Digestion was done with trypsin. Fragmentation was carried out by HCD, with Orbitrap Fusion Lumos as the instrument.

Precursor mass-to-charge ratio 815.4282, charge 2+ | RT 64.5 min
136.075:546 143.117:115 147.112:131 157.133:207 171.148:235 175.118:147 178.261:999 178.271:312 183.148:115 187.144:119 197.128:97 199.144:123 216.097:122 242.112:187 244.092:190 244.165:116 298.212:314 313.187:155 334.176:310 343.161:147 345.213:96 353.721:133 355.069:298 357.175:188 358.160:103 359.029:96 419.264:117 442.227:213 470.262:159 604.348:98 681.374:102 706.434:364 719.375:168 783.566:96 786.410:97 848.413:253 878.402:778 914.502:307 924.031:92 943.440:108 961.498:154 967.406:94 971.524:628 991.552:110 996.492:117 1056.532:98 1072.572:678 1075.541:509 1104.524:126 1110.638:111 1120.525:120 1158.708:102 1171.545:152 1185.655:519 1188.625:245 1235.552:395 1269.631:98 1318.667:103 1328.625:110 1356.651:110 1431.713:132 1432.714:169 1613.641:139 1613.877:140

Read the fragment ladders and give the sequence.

With a charge of 2+, the precursor at m/z 815.4282 amounts to 1628.842 Da as a neutral molecule.

y series, read from the C-terminus, beginning at water plus a proton (19.018):
y1 147.112: +128.094 = K
y? 604.348: +457.236 = a gap (residues unknown)
y? 719.375: +115.027 = D
y? 848.413: +129.038 = E
y? 961.498: +113.085 = L/I
y? 1075.541: +114.043 = N
y? 1188.625: +113.084 = L/I
y? 1431.713: +243.088 = tentatively D + Q, or E + N, or G + W, order unknown
Interval from the last y ion to the full peptide (MH+): 198.14 = tentatively V + V

b series (read from the N-terminus; start 1.007, a proton):
b2 199.144: +198.137 = tentatively V + V
b3 313.187: +114.043 = N
b4 442.227: +129.040 = E

So far the sequence reads (198.137 Da)NELNLED(457.236 Da)K, with masses in place of the unread parts. L is written for L/I.

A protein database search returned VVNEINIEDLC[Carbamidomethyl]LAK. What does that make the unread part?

198.137 Da is VV, whose residues add up to 198.137.
457.236 Da is LC[Carbamidomethyl]LA, whose residues add up to 457.236.
Total: 1628.844 Da calculated, 1628.842 Da from the precursor.

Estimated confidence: very strong, 99%
Interpreted peaks: 147.112 y1, 171.148 a2, 199.144 b2, 313.187 b3, 442.227 b4, 604.348 y5, 719.375 y6, 848.413 y7, 961.498 y8, 1075.541 y9, 1188.625 y10, 1431.713 y12, 1432.714 y12 13C
Likely also present: AILVDLEPGTM[Oxidation]DSVR, charge 2, m/z 816.42; its peaks: 175.118 y1, 298.212 b3, 878.402 y8, 1120.525 y10, 1235.552 y11